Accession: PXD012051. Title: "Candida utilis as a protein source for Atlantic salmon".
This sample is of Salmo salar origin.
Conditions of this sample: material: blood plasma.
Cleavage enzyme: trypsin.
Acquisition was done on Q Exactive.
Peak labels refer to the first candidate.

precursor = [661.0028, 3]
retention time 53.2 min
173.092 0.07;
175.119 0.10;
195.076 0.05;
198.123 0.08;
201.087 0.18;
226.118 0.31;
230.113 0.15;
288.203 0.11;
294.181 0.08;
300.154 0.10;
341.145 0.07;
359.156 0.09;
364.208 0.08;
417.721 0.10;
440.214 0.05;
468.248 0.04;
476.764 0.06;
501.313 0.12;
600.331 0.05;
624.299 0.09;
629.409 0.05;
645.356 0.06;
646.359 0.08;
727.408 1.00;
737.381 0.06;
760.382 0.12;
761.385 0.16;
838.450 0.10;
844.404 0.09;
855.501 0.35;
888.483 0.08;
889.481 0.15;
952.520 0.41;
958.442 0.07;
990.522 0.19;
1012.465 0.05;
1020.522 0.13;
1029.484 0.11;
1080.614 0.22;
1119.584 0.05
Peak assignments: 727.408 -> y6; 952.520 -> y8; 226.118 -> internal PQ; 230.113 -> internal TQ; 501.313 -> y4; 288.203 -> y2; 1029.484 -> b9; 175.119 -> y1; 844.404 -> b7; 359.156 -> internal TQE; 198.123 -> internal PQ-28; 364.208 -> y6(2+); 341.145 -> internal PEN; 958.442 -> b8; 476.764 -> y8(2+); 440.214 -> internal PENV; 1119.584 -> y10-18; 1012.465 -> b9-17; 600.331 -> b5; 468.248 -> y8-17(2+)
Match: KTQELEDNAPQPENVLR [very strong, 99%]
Modified residues: none
Elemental formula: C83H137N25O31
Precursor mass error: -2.4 ppm
Intensity explained: 56%
Backbone bonds with an ion: 8 of 16
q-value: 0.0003
Neutral mass: 1979.987 Da
Residues the ladder does not order: K1-L5, E6-D7, P10-Q11, P12-E13, N14-V15